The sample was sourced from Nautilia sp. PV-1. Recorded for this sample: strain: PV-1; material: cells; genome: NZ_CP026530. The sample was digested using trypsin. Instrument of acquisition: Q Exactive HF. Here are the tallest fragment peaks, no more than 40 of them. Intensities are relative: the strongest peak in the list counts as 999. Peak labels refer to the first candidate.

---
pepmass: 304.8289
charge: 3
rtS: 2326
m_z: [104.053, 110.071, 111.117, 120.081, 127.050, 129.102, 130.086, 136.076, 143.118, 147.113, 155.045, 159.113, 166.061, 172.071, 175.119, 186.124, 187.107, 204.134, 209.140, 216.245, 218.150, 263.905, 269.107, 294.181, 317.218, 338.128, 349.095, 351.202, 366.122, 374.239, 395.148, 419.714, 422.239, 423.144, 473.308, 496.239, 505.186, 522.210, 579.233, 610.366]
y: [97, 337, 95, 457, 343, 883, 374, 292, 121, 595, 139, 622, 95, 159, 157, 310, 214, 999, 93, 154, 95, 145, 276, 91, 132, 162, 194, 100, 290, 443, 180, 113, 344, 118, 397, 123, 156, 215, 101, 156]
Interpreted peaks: 147.113 is y1 +K, 204.134 is y2 +G, 317.218 is y3 +I, 159.113 is y3++, 374.239 is y4 +G, 473.308 is y5 +V, 610.366 is y6 +H, 172.071 is b2 +GN, 129.102 is y1-H2O, 130.086 is y1-NH3, 186.124 is y2-H2O, 187.107 is y2-NH3, 419.714 is y8-NH3++, 155.045 is b2-NH3, 423.144 is b4-NH3, 522.210 is b5-NH3, 579.233 is b6-NH3, 269.107 is MH internal, 104.053 is Imm-M, 110.071 is Imm-H
Matches:
#1 GNMHVGIGK, firm
Modified residues: none
Molecular formula: C38H65N13O11S
Cleavages seen: 7 of 8
Residues whose order the peaks leave open: G1-N2